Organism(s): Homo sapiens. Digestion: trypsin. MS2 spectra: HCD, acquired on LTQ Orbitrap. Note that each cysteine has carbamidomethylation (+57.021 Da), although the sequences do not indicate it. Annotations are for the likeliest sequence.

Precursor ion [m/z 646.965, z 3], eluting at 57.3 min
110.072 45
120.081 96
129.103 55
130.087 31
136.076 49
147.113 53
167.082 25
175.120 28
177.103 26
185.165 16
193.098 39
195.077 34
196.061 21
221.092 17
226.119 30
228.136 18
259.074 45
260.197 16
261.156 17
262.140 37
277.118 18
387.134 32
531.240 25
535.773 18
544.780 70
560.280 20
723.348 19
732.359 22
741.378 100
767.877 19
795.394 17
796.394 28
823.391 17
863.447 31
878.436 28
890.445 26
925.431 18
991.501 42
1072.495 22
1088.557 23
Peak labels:
m/z 147.113: y1
m/z 262.140: y2
m/z 531.240: y5
m/z 741.378: y7
m/z 878.436: y8
m/z 732.359: y13 2+
m/z 767.877: y14 2+
m/z 129.103: y1-H2O
m/z 130.087: y1-NH3
m/z 723.348: y13-H2O 2+
m/z 823.391: y15-NH3 2+
m/z 259.074: b2-H2O
m/z 387.134: b3-H2O
m/z 110.072: imm. H
Call: EM(+15.99)QADDELLHPLGPDDK [99%]
Modifications: oxidation on M2; Molecular formula: C81H127N21O32S; Calculated monoisotopic mass: 1937.8677 Da; Backbone bonds with an ion: 7 of 16; Source protein: Serine/threonine-protein kinase RIO2 (RIOK2, Q9BVS4)